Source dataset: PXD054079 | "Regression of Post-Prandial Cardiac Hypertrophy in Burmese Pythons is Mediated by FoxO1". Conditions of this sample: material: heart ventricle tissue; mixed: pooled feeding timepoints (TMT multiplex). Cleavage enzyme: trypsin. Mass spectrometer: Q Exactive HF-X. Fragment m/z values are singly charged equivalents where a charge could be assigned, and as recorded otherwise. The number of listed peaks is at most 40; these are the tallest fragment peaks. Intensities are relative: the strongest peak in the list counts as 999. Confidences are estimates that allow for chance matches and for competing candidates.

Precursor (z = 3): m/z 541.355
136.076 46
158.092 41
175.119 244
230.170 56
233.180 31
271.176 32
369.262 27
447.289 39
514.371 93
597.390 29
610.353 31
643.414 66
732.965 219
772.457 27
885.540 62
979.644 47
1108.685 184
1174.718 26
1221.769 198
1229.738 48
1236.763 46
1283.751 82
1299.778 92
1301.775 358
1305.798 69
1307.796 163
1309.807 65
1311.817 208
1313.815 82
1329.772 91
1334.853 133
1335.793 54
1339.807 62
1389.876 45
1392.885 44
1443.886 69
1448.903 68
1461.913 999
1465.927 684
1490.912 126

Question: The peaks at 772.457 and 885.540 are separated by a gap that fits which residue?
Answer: Gap of 113.083 observed, consistent with residue mass 113.084 for leucine or isoleucine (L/I).

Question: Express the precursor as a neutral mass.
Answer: The m/z less the proton mass (1.00728), all multiplied by 3, is 1621.043 Da.

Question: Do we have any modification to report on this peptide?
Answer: Yes, the peptide is modified: a TMTpro tag on the N-terminus and a TMTpro tag on K1.

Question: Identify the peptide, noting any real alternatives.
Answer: (+304.21)-K(+304.21)LEELLLR - 95%

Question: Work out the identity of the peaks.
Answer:
m/z 175.119: y1
m/z 514.371: y4
m/z 643.414: y5
m/z 772.457: y6
m/z 885.540: y7
m/z 369.262: b1²⁺
m/z 979.644: b3
m/z 1108.685: b4
m/z 1221.769: b5
m/z 1334.853: b6
m/z 158.092: y1-NH3
m/z 271.176: y2-NH3